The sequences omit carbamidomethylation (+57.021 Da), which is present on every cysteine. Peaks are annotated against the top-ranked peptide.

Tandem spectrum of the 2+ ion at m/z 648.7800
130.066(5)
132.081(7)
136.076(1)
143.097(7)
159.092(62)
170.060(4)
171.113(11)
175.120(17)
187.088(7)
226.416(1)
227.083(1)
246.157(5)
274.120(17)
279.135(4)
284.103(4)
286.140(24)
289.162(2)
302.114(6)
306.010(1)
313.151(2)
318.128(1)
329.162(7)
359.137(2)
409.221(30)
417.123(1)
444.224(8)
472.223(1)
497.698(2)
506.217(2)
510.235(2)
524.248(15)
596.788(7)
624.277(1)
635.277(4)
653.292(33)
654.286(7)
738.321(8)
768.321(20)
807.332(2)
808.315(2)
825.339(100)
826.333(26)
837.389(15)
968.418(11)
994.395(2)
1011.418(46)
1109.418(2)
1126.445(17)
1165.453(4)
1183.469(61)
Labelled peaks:
- 175.120: y1+
- 246.157: y2+
- 409.221: y3+
- 524.248: y4+
- 653.292: y5+
- 768.321: y6+
- 825.339: y7+
- 1011.418: y8+
- 506.217: y8++
- 1126.445: y9+
- 1183.469: y10+
- 171.113: b2+
- 286.140: b3+
- 472.223: b4+
- 635.277: y5-H2O+
- 807.332: y7-H2O+
- 808.315: y7-NH3+
- 994.395: y8-NH3+
- 497.698: y8-NH3++
- 1109.418: y9-NH3+
- 1165.453: y10-H2O+
- 444.224: a4+
- 274.120: DW-CO internal
- 302.114: DW internal
- 359.137: GDW internal
- 136.076: Imm-Y
- 159.092: Imm-W
Likeliest peptide: IGDWGDEDYAR (high)
Modified residues: none; Molecular formula: C56H77N15O21; Calculated mass: 1295.5418 Da; Matched intensity: 79%; Bond coverage: 10 of 10; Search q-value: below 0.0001; Protein: Inorganic pyrophosphatase (ppa, Q57AR2); Protein's organism: Brucella abortus; Residues the ladder does not order: none
Looks chimeric with: AAWMVNNGYDR (2+, m/z 648.79): b3+ 329.162, y4+ 510.235, y5+ 624.277, y6+ 738.321, y7+ 837.389

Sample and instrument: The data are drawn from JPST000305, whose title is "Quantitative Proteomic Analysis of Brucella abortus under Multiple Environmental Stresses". The biological source of the sample is Brucella abortus. The protein sample was treated with trypsin for digestion. Instrument for these spectra: Q Exactive.